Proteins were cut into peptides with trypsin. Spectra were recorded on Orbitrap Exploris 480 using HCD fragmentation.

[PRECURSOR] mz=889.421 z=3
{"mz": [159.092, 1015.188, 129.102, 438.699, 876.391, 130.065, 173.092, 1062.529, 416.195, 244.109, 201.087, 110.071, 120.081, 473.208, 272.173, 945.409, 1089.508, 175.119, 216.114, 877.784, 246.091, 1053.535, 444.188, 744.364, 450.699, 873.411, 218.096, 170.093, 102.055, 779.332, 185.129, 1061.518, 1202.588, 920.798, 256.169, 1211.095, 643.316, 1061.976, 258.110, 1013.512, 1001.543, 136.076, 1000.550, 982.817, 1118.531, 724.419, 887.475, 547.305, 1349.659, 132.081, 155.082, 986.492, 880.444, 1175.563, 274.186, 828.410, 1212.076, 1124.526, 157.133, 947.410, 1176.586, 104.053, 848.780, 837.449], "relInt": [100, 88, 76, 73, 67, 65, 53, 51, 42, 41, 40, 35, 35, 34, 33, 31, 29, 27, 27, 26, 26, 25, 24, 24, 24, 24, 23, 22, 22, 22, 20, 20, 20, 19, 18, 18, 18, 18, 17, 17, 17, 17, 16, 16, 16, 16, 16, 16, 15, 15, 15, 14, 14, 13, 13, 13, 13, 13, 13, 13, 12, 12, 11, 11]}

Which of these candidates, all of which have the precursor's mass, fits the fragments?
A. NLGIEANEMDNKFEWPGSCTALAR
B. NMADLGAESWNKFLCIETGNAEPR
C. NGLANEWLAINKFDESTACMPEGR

(B)
Matched b and y ions by option: 2 for A, 13 for B and 1 for C.

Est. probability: 99%
Fragment assignments:
Imm-W 159.09
Imm-F 120.08
y2 272.17
y10 1089.51
y1 175.12
b2 246.09
y7 744.36
y8 873.41
a2 218.10
Imm-E 102.06
y19^2 1061.52
y11 1202.59
y22^2 1211.10
y6 643.32
int(GAE) 258.11
y12 1349.66
y9 986.49
y15-H2O^2 880.44
y21^2 1175.56
b21-H2O^2 1124.53
Imm-M 104.05